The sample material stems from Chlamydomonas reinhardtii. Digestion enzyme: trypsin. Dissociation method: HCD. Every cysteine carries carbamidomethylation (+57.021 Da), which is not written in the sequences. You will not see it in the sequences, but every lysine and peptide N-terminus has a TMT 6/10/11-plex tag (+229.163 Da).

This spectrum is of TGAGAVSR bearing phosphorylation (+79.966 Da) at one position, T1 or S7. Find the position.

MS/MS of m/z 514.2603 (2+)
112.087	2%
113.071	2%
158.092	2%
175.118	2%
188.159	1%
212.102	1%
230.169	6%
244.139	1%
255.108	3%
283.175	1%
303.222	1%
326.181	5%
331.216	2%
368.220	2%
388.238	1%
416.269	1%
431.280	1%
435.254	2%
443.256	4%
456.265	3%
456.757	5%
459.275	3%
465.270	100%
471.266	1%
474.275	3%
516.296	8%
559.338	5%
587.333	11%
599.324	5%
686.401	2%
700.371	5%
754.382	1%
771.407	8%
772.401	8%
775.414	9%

It sits on S7: TGAGAVS[Phospho]R. The signal assigned to b3 at 459.275, b4 at 516.296 and b5 at 587.333 is compatible with S7 and not with T1.

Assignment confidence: 0.99
Labelled peaks: prec-H3PO4^2 at 465.270, b5 at 587.333, b4 at 516.296, intact tag at 230.169, a5 at 559.338, y7-H3PO4 at 599.324, b3 at 459.275, b1 at 331.216, R-NH3 immonium at 112.087, y1-NH3 at 158.092, y1 at 175.118, b6 at 686.401, a1 at 303.222, y5-H3PO4 at 471.266, y2-H3PO4 at 244.139, b2 at 388.238, a3 at 431.280